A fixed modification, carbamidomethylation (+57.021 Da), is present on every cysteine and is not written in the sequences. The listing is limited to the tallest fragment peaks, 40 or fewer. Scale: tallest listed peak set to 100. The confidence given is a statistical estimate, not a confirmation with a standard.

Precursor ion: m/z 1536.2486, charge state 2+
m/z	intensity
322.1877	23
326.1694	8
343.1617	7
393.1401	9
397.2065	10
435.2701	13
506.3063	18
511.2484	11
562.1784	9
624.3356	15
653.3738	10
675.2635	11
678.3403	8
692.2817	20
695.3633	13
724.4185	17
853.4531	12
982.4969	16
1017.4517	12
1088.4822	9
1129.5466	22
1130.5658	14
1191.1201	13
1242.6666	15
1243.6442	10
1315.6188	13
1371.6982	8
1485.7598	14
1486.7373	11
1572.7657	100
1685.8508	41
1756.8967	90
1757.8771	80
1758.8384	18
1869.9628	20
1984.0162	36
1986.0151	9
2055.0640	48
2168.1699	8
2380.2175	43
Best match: LDNYDAPDIANIAISNELFEEAFAIFR
Confidence: high
Mods: none | Theoretical neutral mass: 3070.4924 Da | Error: -3.2 ppm | Matched intensity: 78% | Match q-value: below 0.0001 | Measured neutral mass: 3070.483 Da | Order taken from the database: L1-N3, Y4-A6, P7-D8, F26-R27
What each peak is: y2 322.19; internal-PDI 326.17; b3 343.16; internal-DNY 393.14; internal-APDI 397.21; y3 435.27; y4 506.31; internal-PDIAN 511.25; internal-PDIANI 624.34; y5 653.37; b6-NH3 675.26; b6 692.28; y6 724.42; y7 853.45; y8 982.50; b9 1017.45; b10 1088.48; y9 1129.55; y10 1242.67; b12 1315.62; y11 1371.70; y12 1485.76; y13 1572.77; y14 1685.85; y15 1756.90; y16 1869.96; y17 1984.02; y18 2055.06; y19 2168.17; y21 2380.22

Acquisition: Species of origin: Cricetulus griseus. Conditions of this sample: strain: CHO-K1 (monoclonal antibody producing); material: cells; medium: SFM-II; treatment: temperature shift to 31 °C. Proteolysis was carried out with trypsin. Note that the data were acquired on Orbitrap Eclipse with HCD fragmentation.